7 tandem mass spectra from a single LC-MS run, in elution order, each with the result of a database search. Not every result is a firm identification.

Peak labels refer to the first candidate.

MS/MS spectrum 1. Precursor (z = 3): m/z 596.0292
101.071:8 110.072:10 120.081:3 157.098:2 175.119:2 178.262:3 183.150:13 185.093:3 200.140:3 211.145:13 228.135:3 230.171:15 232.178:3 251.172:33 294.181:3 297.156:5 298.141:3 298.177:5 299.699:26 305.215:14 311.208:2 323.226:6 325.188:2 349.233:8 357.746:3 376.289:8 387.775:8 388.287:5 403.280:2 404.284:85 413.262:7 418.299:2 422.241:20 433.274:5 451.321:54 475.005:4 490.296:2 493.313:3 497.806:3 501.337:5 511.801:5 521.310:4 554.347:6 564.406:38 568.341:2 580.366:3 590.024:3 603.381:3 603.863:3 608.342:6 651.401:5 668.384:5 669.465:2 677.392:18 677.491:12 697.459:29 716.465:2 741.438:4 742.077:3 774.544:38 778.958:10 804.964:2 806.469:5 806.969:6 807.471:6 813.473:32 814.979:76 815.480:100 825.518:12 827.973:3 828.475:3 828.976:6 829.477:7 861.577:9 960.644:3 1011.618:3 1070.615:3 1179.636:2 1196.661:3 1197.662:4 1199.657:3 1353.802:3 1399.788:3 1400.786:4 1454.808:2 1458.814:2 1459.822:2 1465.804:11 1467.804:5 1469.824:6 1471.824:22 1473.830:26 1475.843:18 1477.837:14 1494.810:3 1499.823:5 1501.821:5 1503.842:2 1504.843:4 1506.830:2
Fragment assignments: -
Likeliest peptide: unknown

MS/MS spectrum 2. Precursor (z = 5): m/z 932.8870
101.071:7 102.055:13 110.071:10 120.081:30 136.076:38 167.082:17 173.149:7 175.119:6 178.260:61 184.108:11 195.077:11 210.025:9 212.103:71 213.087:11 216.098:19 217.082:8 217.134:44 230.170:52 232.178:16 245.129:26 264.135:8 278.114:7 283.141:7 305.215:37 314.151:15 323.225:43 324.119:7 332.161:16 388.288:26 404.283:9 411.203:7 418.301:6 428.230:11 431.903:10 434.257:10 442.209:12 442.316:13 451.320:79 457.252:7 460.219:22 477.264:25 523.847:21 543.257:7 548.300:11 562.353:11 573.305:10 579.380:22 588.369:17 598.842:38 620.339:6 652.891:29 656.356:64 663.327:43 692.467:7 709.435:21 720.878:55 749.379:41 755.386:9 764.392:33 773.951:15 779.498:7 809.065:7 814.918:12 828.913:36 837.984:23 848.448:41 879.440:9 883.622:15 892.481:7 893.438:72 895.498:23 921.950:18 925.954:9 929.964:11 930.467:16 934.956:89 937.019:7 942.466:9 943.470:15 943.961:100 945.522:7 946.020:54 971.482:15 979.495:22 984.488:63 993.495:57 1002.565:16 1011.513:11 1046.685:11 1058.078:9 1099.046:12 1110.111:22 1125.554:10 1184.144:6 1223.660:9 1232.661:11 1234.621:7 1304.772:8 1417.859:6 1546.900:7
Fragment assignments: 451.320 = y1, 883.622 = y2, 442.316 = y2 2+, 1046.685 = y3, 523.847 = y3 2+, 588.369 = y4 2+, 1304.772 = y5, 652.891 = y5 2+, 1417.859 = y6, 709.435 = y6 2+, 1546.900 = y7, 773.951 = y7 2+, 837.984 = y8 2+, 895.498 = y9 2+, 946.020 = y10 2+, 1002.565 = y11 2+, 1110.111 = y13 2+, 477.264 = b2, 548.300 = b3, 663.327 = b4, 598.842 = b6 2+, 656.356 = b7 2+, 720.878 = b8 2+, 764.392 = b9 2+, 828.913 = b10 2+, 893.438 = b11 2+, 943.961 = b12 2+, 993.495 = b13 2+, 1099.046 = b15 2+, 937.019 = y10-H2O 2+, 1058.078 = y12-NH3 2+, 1223.660 = y15-NH3 2+, 755.386 = b9-H2O 2+, 934.956 = b12-H2O 2+, 984.488 = b13-H2O 2+, 184.108 = int PN-CO, 212.103 = int PN, 216.098 = int SQ, 217.082 = int DT, 217.134 = int PF-CO, 245.129 = int PF, 314.151 = int PFS-H2O, 332.161 = int PFS, 460.219 = int PFSQ, 543.257 = int PNPFS, 573.305 = int PFSQL, 101.071 = imm(Q), 102.055 = imm(E), 120.081 = imm(F), 136.076 = imm(Y), 305.215 = intact tag
Likeliest peptide: [+304.2071]-GDADTK[+304.2071]DESEETVPNPFSQLTDQELEEYK[+304.2071]K[+304.2071] selected as M+1, 98%
Calculated mass: 4658.3869 Da | Cleavages seen: 24 of 29

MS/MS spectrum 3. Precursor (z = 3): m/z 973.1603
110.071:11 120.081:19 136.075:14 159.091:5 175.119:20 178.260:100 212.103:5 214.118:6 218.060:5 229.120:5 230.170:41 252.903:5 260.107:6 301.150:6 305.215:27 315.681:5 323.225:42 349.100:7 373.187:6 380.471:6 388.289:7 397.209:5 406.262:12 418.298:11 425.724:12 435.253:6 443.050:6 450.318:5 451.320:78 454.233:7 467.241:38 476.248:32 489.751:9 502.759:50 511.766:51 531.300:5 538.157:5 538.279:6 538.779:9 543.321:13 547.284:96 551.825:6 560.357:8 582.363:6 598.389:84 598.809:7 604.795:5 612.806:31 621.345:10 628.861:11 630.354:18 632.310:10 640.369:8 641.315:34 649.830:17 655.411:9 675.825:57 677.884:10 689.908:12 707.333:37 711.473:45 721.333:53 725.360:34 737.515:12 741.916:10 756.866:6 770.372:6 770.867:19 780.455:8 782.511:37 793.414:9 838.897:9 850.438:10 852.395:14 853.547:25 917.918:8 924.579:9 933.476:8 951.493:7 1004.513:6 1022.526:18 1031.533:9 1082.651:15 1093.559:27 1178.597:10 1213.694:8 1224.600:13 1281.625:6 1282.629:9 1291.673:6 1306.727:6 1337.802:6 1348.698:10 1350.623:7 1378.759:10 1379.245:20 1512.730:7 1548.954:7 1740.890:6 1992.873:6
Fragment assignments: 451.320 = y1, 598.389 = y2, 711.473 = y3, 782.511 = y4, 853.547 = y5, 924.579 = y6, 1082.651 = y8, 1213.694 = y9, 406.262 = b1, 543.321 = b2, 630.354 = b3, 315.681 = b3 2+, 793.414 = b4, 397.209 = b4 2+, 850.438 = b5, 425.724 = b5 2+, 951.493 = b6, 476.248 = b6 2+, 1022.526 = b7, 511.766 = b7 2+, 1093.559 = b8, 547.284 = b8 2+, 1224.600 = b9, 612.806 = b9 2+, 1281.625 = b10, 641.315 = b10 2+, 721.333 = b11 2+, 770.867 = b12 2+, 852.395 = b13 2+, 917.918 = b14 2+, 933.476 = b6-H2O, 467.241 = b6-H2O 2+, 1004.513 = b7-H2O, 502.759 = b7-H2O 2+, 538.279 = b8-H2O 2+, 632.310 = b10-H2O 2+, 214.118 = int AAA, 218.060 = int GC[+57.0215], 260.107 = int C[+57.0215]V, 301.150 = int GTAA, 349.100 = int MGC[+57.0215], 110.071 = imm(H), 120.081 = imm(F), 136.075 = imm(Y), 305.215 = intact tag, 538.779 = b8-H2O 2+ M+1, 1282.629 = b10 M+1
Likeliest peptide: [+304.2071]-THSYGTAAMGC[+57.0215]VYMGTAAALFK[+304.2071] selected as M+1, 99%
Calculated mass: 2915.4629 Da | Cleavages seen: 20 of 21

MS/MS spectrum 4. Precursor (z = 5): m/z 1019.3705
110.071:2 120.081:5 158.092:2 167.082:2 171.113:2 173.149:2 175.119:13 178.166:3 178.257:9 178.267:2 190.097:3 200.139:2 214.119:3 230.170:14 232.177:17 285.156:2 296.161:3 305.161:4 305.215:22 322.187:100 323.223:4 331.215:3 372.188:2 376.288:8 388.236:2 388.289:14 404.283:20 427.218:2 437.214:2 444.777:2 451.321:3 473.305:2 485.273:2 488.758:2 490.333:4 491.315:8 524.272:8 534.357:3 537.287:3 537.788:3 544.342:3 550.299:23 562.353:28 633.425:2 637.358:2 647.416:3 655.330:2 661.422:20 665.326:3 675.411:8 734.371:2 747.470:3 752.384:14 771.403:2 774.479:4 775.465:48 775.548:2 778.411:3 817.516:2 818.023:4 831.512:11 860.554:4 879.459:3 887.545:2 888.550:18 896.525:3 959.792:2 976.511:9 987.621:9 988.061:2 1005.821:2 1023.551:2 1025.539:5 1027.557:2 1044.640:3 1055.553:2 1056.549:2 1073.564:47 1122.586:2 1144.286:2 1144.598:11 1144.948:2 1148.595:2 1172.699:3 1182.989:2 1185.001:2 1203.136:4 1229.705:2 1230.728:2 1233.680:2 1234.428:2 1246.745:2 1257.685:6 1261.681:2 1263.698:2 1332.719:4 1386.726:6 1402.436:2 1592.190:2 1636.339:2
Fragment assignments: 175.119 = y1, 322.187 = y2, 437.214 = y3, 550.299 = y4, 665.326 = y5, 778.411 = y6, 879.459 = y7, 976.511 = y8, 488.758 = y8 2+, 1073.564 = y9, 537.287 = y9 2+, 1144.598 = y10, 1257.685 = y11, 1386.726 = y12, 1203.136 = y18 2+, 404.283 = b1, 491.315 = b2, 562.353 = b3, 661.422 = b4, 775.465 = b5, 888.550 = b6, 987.621 = b7, 1044.640 = b8, 1172.699 = b9, 831.512 = b11 2+, 158.092 = y1-NH3, 305.161 = y2-NH3, 1055.553 = y9-H2O, 473.305 = b2-H2O, 544.342 = b3-H2O, 376.288 = a1, 534.357 = a3, 633.425 = a4, 747.470 = a5, 860.554 = a6, 171.113 = int AV, 214.119 = int VN, 285.156 = int AVN, 296.161 = int PPT, 372.188 = int SAVN, 427.218 = int PTLD, 490.333 = int GK[+304.2071], 524.272 = int PPTLD, 637.358 = int PPTLDL, 655.330 = int PTLDLD, 675.411 = int GQGK[+304.2071], 1025.539 = int PSFC[+57.0215]TK[+304.2071], 120.081 = imm(F), 305.215 = intact tag, 537.788 = y9 2+ M+1, 1056.549 = y9-H2O M+1
Likeliest peptide: [+304.2071]-VSAVNIVGQGK[+304.2071]PSFC[+57.0215]TK[+304.2071]PITC[+57.0215]K[+304.2071]DELAPPTLDLDFR selected as M+2, 99%
Calculated mass: 5089.8091 Da | Cleavages seen: 23 of 34

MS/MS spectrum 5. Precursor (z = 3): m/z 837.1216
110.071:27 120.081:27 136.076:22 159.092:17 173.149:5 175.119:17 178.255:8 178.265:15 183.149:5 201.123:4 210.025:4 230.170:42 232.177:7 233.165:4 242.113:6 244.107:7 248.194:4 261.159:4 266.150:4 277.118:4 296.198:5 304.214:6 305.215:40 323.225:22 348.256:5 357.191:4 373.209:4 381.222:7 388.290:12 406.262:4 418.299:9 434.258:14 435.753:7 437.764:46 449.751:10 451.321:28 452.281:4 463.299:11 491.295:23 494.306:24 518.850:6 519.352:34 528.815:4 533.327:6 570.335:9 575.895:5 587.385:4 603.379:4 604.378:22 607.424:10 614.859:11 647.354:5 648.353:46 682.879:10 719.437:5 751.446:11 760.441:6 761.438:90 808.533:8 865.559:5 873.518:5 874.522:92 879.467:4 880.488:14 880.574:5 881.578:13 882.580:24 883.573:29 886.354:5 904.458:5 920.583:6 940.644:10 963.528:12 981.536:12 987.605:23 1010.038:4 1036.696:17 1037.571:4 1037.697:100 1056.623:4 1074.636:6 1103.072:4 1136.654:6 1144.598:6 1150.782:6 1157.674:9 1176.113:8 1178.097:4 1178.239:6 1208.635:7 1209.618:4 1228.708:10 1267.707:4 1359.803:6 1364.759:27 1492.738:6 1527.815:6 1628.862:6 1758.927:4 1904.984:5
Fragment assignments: 175.119 = y1, 607.424 = y2, 304.214 = y2 2+, 920.583 = y5, 1136.654 = y7, 1267.707 = y8, 1364.759 = y9, 682.879 = y9 2+, 1527.815 = y10, 1628.862 = y11, 1904.984 = y13, 491.295 = b1, 604.378 = b2, 751.446 = b3, 880.488 = b4, 981.536 = b5, 1144.598 = b6, 719.437 = y3-NH3, 452.281 = y5-NH3 2+, 963.528 = b5-H2O, 463.299 = a1, 120.081 = imm(F), 136.076 = imm(Y), 159.092 = imm(W), 305.215 = intact tag
Likeliest peptide: [+304.2071]-WLFETYPMSELAEK[+304.2071]R selected as M+1, 99%
Calculated mass: 2507.3380 Da | Cleavages seen: 11 of 14

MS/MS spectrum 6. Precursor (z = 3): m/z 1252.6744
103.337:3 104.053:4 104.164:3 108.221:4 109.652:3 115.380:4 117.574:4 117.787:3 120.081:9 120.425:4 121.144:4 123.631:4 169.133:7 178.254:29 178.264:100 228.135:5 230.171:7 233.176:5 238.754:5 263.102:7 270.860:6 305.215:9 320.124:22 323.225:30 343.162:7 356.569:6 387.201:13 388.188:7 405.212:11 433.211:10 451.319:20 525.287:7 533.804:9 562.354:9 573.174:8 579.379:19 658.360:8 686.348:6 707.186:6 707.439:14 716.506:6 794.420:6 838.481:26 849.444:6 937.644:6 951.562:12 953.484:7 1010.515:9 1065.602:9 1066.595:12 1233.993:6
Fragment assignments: 451.319 = y1, 579.379 = y2, 707.439 = y3, 838.481 = y4, 951.562 = y5, 1065.602 = y6, 953.484 = b15 2+, 1010.515 = b16 2+, 562.354 = y2-NH3, 794.420 = b12-H2O 2+, 343.162 = int DNL, 686.348 = int PVFDNL, 104.053 = imm(M), 120.081 = imm(F), 305.215 = intact tag
Likeliest peptide: [+304.2071]-FDGILGMGYPHISVNNVLPVFDNLMQQK[+304.2071] selected as M+1, 90%
Calculated mass: 3753.9872 Da | Cleavages seen: 8 of 27

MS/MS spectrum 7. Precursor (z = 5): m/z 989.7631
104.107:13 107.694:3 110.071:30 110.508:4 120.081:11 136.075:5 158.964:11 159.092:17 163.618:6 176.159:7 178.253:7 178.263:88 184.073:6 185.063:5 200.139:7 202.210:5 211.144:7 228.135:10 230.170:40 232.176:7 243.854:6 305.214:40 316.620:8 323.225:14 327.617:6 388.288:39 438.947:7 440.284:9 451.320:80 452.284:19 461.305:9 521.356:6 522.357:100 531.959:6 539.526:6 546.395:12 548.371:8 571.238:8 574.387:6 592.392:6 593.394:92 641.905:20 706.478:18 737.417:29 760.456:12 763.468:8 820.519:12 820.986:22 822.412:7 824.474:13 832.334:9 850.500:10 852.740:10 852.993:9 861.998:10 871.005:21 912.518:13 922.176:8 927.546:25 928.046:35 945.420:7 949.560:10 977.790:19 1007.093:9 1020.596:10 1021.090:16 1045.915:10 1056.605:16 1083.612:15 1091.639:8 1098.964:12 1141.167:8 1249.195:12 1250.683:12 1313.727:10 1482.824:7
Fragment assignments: 451.320 = y1, 522.357 = y2, 593.394 = y3, 706.478 = y4, 820.519 = y5, 949.560 = y6, 1020.596 = y7, 1091.639 = y15 2+, 452.284 = b1, 737.417 = b4, 850.500 = b5, 641.905 = b6 2+, 871.005 = b10 2+, 927.546 = b11 2+, 1141.167 = b15 2+, 1249.195 = b17 2+, 861.998 = b10-H2O 2+, 200.139 = int NL-CO, 211.144 = int LP, 228.135 = int NL, 546.395 = int LK[+304.2071], 110.071 = imm(H), 120.081 = imm(F), 159.092 = imm(W), 305.214 = intact tag, 928.046 = b11 2+ M+1
Likeliest peptide: [+304.2071]-FGLDLK[+304.2071]LEDTLWAGLTDQHVK[+304.2071]LPMGMTAENLAAK[+304.2071] selected as M+1, 85%; alternatively something else, 15%
Calculated mass: 4942.7447 Da | Cleavages seen: 16 of 33

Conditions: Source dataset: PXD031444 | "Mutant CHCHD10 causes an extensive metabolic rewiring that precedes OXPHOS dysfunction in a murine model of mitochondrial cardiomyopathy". The sample comes from Mus musculus. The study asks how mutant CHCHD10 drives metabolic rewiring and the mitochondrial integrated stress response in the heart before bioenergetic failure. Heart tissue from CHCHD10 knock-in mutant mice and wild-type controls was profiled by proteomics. Recorded for this sample: material: heart. Enzyme: trypsin. For these measurements the instrument was Orbitrap Fusion Lumos and fragmentation was done by HCD.